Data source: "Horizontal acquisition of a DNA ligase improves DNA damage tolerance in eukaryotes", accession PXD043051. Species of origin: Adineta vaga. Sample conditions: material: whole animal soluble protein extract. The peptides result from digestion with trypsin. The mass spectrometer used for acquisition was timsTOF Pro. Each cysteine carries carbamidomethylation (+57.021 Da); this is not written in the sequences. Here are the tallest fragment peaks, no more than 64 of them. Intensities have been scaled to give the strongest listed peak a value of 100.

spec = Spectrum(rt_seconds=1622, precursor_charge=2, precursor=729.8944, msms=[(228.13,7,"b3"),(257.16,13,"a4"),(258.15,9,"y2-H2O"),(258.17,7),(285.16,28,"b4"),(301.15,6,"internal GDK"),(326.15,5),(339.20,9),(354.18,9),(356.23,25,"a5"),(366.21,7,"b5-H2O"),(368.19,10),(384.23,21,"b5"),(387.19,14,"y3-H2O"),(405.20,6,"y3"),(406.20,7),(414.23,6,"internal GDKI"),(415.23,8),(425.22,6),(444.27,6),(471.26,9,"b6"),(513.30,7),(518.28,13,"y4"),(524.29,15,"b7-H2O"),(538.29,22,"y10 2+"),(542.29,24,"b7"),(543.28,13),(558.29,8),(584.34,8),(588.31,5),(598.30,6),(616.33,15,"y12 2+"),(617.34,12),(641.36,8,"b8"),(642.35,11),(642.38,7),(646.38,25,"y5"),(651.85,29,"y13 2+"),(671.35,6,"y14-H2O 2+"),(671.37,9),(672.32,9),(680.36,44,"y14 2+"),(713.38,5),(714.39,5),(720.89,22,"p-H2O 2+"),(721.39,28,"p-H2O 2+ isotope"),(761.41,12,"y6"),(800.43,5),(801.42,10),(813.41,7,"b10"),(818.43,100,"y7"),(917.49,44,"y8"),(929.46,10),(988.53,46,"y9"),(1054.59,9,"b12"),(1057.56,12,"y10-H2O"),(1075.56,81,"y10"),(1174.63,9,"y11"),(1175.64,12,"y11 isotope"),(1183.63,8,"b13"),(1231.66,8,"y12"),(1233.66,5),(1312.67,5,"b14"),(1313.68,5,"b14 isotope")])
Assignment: VGAGVSAVGDKIEEK (likely)
Measured neutral mass: 1457.774 Da